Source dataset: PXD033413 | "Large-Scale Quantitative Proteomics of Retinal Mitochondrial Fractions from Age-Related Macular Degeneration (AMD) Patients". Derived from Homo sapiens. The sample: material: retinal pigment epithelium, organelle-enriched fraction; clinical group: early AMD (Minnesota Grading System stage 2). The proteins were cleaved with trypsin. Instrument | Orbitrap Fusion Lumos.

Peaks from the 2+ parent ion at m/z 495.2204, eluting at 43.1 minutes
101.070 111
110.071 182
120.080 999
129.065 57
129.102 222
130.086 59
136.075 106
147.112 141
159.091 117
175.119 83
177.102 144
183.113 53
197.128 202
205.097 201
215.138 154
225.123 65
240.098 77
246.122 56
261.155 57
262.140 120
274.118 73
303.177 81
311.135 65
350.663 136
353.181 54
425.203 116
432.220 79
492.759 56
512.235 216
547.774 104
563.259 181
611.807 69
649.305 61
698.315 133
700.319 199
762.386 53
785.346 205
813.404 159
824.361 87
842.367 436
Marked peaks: imm. F 120.080, y7 842.367, y1-H2O 129.102, y4 512.235, y6 785.346, b2 205.097, a2 177.102, y1 147.112, y5 698.315, y2 262.140, imm. W 159.091, y3 425.203, imm. Y 136.075, y7-H2O 824.361, b3-H2O 274.118, y1-NH3 130.086
Call: FGSWSYDK 0.99
Modifications: none
Molecular formula: C47H60N10O14
Precursor mass error: -2.8 ppm
Intensity explained: 59%
Backbone bonds with an ion: 7 of 7
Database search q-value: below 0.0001
Protein: Neuronal acetylcholine receptor subunit alpha-3 (CHRNA3, P32297)
Neutral mass: 988.426 Da
Probable second peptide in the scan: ELQQAVLHMEQR, charge 3, m/z 494.59; its peaks: y1 175.119, y2 303.177, y3 432.220, y4 563.259, y5 700.319, y6 813.404